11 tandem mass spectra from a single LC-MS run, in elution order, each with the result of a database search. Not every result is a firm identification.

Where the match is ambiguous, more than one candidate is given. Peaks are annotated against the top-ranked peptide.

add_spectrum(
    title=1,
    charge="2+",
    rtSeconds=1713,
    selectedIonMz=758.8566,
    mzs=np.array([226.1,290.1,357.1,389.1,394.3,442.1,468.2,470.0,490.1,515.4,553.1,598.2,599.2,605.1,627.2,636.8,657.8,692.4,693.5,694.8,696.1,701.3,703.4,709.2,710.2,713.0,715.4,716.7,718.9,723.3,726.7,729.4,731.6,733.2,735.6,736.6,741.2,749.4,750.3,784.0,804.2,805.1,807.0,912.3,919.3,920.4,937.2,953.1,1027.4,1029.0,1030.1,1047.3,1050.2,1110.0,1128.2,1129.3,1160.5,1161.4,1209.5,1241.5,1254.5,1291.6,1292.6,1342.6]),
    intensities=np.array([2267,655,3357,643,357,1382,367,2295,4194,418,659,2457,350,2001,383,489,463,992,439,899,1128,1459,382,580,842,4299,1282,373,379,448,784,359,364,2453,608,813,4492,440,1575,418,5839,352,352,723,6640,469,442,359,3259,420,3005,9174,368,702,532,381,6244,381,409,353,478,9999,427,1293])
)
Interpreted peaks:
226.1 → b2
290.1 → y2
357.1 → b3
389.1 → y3
442.1 → a4
470.0 → b4
490.1 → y4
598.2 → b5
599.2 → b5 iso1
605.1 → y5
696.1 → b6-NH3
701.3 → y12-H2O++
710.2 → y12++
713.0 → b6
733.2 → y6
804.2 → y7
805.1 → y7 iso1
912.3 → b8
919.3 → y8
920.4 → y8 iso1
1027.4 → b9
1047.3 → y9
1128.2 → b10
1129.3 → b10 iso1
1160.5 → y10
1161.4 → y10 iso1
1209.5 → b11-H2O
1291.6 → y11
1292.6 → y11 iso1
1342.6 → b12
Rank 1: PQMIQDAQDTVDR
ID confidence: almost certain
Calculated mass: 1515.6988 Da
Share of listed intensity explained: 75%
Bonds covered: 12 of 12

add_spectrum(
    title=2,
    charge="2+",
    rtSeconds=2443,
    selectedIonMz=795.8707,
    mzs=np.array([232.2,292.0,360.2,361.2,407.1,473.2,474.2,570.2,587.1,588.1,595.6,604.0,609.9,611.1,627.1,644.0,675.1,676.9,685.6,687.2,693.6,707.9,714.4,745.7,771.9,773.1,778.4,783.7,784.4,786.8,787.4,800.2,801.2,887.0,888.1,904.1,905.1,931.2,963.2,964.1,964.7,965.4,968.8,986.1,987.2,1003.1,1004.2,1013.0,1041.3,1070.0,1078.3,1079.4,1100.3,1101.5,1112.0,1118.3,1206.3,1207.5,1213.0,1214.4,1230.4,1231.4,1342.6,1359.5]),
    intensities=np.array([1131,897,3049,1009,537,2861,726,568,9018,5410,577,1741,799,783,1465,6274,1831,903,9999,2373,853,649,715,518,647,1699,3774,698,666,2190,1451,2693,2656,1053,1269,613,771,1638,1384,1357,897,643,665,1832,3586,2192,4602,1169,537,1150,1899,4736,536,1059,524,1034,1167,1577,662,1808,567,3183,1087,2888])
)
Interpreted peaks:
232.2 → y2
360.2 → y3
361.2 → y3 iso1
473.2 → y4
474.2 → y4 iso1
570.2 → y5-H2O
627.1 → b5
676.9 → y11-H2O++
685.6 → y11++
687.2 → y6
773.1 → b6-NH3
784.4 → y7-NH3
786.8 → parent-H2O++
904.1 → b7
1003.1 → b8
1079.4 → y9
1100.3 → b9-H2O
1118.3 → b9
1207.5 → y10
1214.4 → b10-NH3
1231.4 → b10
1359.5 → b11
Rank 1: GYYQDYNVN[Deamidated]LQGR
ID confidence: more likely than not
Next best: GYYQDYN[Deamidated]VNLQGR [less likely]

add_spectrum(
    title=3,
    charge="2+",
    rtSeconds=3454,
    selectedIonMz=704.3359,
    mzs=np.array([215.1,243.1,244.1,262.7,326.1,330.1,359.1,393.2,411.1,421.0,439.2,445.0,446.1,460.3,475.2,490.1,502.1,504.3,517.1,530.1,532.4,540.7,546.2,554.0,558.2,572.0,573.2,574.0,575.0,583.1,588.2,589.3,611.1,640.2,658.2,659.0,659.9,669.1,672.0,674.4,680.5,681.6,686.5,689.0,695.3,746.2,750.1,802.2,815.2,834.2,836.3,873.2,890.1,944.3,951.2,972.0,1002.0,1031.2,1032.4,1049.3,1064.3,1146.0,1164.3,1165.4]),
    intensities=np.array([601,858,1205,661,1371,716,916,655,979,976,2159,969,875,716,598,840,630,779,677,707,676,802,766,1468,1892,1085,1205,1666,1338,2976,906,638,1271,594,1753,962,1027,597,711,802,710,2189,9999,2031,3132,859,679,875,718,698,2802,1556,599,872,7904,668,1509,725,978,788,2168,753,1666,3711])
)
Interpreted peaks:
215.1 → a2
243.1 → b2
244.1 → y2
326.1 → b3-H2O
359.1 → y3
439.2 → b4-H2O
517.1 → y5
554.0 → b5-H2O
572.0 → b5
574.0 → y6
583.1 → y11++
672.0 → y7-NH3
689.0 → y7
695.3 → parent-H2O++
834.2 → b7
836.3 → y8
873.2 → b8-H2O
944.3 → b9-H2O
951.2 → y9
1031.2 → b10-H2O
1049.3 → b10
1064.3 → y10
1164.3 → b11
1165.4 → y11
Rank 1: EITIN[Deamidated]FDGASDPK
ID confidence: almost certain
Calculated mass: 1406.6565 Da
Share of listed intensity explained: 49%
Bonds covered: 9 of 12

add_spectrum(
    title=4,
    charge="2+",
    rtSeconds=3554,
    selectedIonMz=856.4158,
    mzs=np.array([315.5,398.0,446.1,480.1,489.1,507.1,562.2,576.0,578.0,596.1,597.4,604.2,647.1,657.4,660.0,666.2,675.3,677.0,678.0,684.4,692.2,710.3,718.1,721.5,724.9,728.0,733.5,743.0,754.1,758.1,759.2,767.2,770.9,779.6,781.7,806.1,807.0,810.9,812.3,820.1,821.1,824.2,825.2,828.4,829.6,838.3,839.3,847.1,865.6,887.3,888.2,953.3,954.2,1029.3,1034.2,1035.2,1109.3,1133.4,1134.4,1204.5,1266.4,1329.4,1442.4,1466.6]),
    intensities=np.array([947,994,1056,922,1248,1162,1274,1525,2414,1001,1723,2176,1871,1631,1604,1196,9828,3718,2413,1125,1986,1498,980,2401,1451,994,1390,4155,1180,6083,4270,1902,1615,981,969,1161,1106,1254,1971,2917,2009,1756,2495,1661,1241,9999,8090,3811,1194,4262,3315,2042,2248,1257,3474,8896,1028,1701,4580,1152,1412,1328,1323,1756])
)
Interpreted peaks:
446.1 → y4
489.1 → b4-H2O
507.1 → b4
578.0 → b5
677.0 → b6
718.1 → y13++
759.2 → y7
824.2 → b7
847.1 → parent-H2O++
888.2 → y8
953.3 → b8
1035.2 → y9
1133.4 → b10-H2O
1134.4 → y10
1266.4 → b11
1466.6 → b13
Rank 1: YLETAVFEPTN[Deamidated]AEAR
ID confidence: highly likely
Next best: YLETAVFEPTNAEAR via the M+1 peak [less likely]
Calculated mass: 1710.8101 Da
Share of listed intensity explained: 29%
Bonds covered: 8 of 14

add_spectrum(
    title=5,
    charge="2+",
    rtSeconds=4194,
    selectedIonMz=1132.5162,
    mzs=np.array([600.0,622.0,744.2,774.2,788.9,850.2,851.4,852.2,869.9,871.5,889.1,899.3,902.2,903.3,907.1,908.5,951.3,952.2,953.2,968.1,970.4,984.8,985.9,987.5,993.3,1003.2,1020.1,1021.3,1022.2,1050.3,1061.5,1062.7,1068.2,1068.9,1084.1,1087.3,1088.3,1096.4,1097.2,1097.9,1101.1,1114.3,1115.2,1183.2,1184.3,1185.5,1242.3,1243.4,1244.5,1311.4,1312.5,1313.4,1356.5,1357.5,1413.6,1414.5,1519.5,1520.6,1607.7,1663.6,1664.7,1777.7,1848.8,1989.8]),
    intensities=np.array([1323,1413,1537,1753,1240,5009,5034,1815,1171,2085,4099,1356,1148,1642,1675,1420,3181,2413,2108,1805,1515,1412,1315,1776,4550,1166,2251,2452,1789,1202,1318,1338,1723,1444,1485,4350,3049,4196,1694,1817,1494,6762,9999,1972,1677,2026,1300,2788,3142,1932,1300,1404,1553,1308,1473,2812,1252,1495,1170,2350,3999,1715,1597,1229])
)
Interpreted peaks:
622.0 → y5 or y10++
744.2 → b7
850.2 → y7
889.1 → y15++
907.1 → b8
951.3 → y8
952.2 → y8 iso1
993.3 → y17++
1243.4 → y10
1312.5 → b11
1356.5 → y11
1357.5 → y11 iso1
1413.6 → b12
1519.5 → y12
1663.6 → y14
Rank 1: YDHALGSYLYQ[Deamidated]TPMSMEQK via the M+1 peak
ID confidence: more likely than not
Next best: YDHALGSYLYQTPMSMEQK via the M+2 peak [less likely]

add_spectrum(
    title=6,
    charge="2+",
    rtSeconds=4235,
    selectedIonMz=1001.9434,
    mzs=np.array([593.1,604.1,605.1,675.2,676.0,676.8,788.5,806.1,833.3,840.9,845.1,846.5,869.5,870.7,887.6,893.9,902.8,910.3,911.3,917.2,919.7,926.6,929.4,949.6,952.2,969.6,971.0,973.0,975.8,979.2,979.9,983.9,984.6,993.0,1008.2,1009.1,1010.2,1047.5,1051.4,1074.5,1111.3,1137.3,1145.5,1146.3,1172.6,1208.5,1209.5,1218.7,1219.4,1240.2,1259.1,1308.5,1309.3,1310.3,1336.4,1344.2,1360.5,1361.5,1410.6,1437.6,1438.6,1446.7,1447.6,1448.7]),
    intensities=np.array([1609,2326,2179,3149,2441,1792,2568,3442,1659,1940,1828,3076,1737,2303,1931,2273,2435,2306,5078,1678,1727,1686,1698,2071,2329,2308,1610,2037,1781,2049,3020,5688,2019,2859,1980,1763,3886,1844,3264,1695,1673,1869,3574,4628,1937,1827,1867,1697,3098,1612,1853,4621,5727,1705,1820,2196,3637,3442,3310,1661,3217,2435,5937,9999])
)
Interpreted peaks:
604.1 → y5
675.2 → y6
788.5 → y7
840.9 → y13++
869.5 → y14++
1145.5 → y9
1308.5 → y10
1437.6 → y11
Rank 1: YTGNEEYC[Nethylmaleimide]ELAEQSIK via the M+1 peak
ID confidence: almost certain
Calculated mass: 2000.8673 Da
Share of listed intensity explained: 13%
Bonds covered: 8 of 15

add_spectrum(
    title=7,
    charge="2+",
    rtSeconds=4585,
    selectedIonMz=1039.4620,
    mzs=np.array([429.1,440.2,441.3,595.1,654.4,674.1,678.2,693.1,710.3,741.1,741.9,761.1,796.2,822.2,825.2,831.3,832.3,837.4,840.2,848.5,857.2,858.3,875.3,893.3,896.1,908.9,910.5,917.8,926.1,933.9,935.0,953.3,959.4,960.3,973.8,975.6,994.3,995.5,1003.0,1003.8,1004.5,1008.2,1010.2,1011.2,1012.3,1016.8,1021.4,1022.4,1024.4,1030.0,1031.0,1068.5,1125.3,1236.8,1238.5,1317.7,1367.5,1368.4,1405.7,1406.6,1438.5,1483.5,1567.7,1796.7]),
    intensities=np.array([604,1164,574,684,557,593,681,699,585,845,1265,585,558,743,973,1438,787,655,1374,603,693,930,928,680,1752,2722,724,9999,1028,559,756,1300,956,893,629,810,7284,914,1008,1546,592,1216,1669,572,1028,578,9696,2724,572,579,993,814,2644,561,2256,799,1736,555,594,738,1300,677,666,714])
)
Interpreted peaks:
654.4 → b6-H2O
761.1 → y12++
831.3 → y6
832.3 → y6 iso1
917.8 → y15++
959.4 → y7
1030.0 → parent-H2O++
1405.7 → y11
Rank 1: NEPDTDFDLAQNQEWVR via the M+1 peak
ID confidence: less likely
Next best: GGTEHVEQC[Nethylmaleimide]PENPRENR via the M+1 peak [less likely]; N[Deamidated]EPDTDFDLAQNQEWVR [less likely]

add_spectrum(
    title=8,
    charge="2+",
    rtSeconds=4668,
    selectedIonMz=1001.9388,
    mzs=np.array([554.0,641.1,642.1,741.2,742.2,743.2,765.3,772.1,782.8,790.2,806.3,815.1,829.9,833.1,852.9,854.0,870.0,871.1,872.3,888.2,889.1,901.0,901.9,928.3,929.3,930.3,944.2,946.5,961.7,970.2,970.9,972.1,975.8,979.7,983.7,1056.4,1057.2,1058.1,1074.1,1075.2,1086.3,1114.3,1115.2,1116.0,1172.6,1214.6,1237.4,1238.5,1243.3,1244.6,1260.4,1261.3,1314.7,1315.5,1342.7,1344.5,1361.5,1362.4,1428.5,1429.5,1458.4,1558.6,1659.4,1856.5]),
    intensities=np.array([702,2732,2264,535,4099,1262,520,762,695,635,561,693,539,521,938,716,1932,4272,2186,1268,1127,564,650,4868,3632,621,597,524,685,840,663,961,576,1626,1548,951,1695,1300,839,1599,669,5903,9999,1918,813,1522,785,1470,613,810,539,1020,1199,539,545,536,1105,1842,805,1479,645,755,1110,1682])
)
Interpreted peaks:
554.0 → y4
641.1 → y5
742.2 → y6
743.2 → y6 iso1
772.1 → b7-H2O
782.8 → b13++
790.2 → b7
928.3 → y7
929.3 → y7 iso1
944.2 → y15++
1057.2 → b9-H2O
1058.1 → b9-H2O iso1
1075.2 → b9
1114.3 → y8
1243.3 → b10-H2O
1261.3 → b10
1344.5 → b11-H2O
1362.4 → b11
1429.5 → y11
1856.5 → b15
Rank 1: DENSKDTVWWTSDEYK
ID confidence: almost certain
Calculated mass: 2001.8592 Da
Share of listed intensity explained: 41%
Bonds covered: 10 of 15

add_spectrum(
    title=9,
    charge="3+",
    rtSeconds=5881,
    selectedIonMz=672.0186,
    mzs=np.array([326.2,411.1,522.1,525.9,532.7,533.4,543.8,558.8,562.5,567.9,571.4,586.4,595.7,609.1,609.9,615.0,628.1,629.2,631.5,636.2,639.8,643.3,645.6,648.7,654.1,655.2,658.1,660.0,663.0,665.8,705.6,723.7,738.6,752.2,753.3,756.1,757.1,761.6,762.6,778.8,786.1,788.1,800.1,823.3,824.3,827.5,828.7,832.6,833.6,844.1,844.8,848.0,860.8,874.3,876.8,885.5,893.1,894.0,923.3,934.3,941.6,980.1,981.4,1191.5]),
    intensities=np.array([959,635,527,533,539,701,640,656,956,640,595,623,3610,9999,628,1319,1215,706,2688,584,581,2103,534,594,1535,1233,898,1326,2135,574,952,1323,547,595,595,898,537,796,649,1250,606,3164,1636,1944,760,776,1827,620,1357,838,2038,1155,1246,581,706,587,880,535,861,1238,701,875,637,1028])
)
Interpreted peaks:
326.2 → b3
595.7 → y9++
609.1 → y15+++
628.1 → y16+++
631.5 → y10++
643.3 → y4
723.7 → y12++
752.2 → b7
778.8 → b14++
788.1 → y13++
823.3 → b8
824.3 → b8 iso1
844.8 → y14++
860.8 → b15++
934.3 → b16++
941.6 → y16++
Rank 1: MGHIELAAPISHIWYFK via the M+1 peak
ID confidence: almost certain
Calculated mass: 2012.0342 Da
Share of listed intensity explained: 46%
Bonds covered: 11 of 16

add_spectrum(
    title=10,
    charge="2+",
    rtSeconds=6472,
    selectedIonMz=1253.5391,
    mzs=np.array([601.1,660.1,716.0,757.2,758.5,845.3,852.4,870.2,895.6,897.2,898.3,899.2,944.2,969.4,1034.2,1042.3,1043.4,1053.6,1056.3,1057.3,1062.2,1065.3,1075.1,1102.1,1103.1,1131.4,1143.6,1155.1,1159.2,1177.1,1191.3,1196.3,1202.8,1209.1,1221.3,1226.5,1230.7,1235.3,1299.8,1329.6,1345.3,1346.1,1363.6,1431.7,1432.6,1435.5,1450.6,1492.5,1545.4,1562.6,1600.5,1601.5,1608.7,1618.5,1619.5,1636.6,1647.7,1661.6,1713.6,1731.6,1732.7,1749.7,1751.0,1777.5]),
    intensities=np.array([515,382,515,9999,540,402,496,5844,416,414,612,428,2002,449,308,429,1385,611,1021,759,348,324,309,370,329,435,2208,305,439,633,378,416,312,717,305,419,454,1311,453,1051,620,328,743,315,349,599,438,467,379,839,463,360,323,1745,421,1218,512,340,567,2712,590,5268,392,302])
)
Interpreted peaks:
660.1 → y5
757.2 → y6
870.2 → y7
969.4 → y8
1056.3 → y9
1057.3 → y9 iso1
1143.6 → y10
1329.6 → y12
1363.6 → b11
1432.6 → b12-H2O
1450.6 → b12
1618.5 → b14-H2O
1636.6 → b14
1731.6 → b15-H2O
1749.7 → b15
Rank 1: AVQN[Deamidated]SC[Nethylmaleimide]GC[Nethylmaleimide]YSVSSVLPGC[Nethylmaleimide]AER
ID confidence: about even
Next best: AVQ[Deamidated]NSC[Nethylmaleimide]GC[Nethylmaleimide]YSVSSVLPGC[Nethylmaleimide]AER [less likely]

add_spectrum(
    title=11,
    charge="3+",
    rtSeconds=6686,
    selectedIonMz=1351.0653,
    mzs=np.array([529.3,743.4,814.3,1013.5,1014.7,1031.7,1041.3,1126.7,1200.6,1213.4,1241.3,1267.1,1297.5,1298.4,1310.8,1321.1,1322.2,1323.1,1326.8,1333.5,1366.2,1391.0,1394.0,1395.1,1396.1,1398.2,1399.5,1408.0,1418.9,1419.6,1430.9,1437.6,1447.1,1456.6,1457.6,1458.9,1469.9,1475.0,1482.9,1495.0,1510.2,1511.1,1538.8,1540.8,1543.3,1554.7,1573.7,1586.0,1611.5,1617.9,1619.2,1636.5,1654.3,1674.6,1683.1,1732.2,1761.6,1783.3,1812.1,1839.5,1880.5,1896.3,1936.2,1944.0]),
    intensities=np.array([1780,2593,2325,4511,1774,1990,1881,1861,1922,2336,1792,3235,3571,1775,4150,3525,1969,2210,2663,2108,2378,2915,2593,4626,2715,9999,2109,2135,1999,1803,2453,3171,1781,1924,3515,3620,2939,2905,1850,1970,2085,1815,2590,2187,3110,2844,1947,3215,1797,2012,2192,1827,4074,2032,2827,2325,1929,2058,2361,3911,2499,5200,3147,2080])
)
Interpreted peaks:
743.4 → y7
814.3 → y8
1013.5 → y10
1126.7 → y11
1200.6 → b11-H2O
1408.0 → y27-H2O++
1419.6 → b26++
1554.7 → b29++
1619.2 → b30++
1654.3 → b31++
1683.1 → b32++
1783.3 → b34++
1812.1 → y34++
1839.5 → b35++
1896.3 → b36++
Rank 1: NVTINEEVFN[Deamidated]GHFPGNPTFPGVLILESLAQAGSILILK via the M+1 peak
ID confidence: about even
Next best: NVTINEEVFNGHFPGN[Deamidated]PTFPGVLILESLAQAGSILILK via the M+1 peak [less likely]; NVTIN[Deamidated]EEVFNGHFPGNPTFPGVLILESLAQAGSILILK via the M+1 peak [less likely]

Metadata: The peptides result from digestion with trypsin. How were the spectra acquired? On Orbitrap Fusion Lumos, using CID. Fragment masses are of low resolution, good to about 0.5 m/z.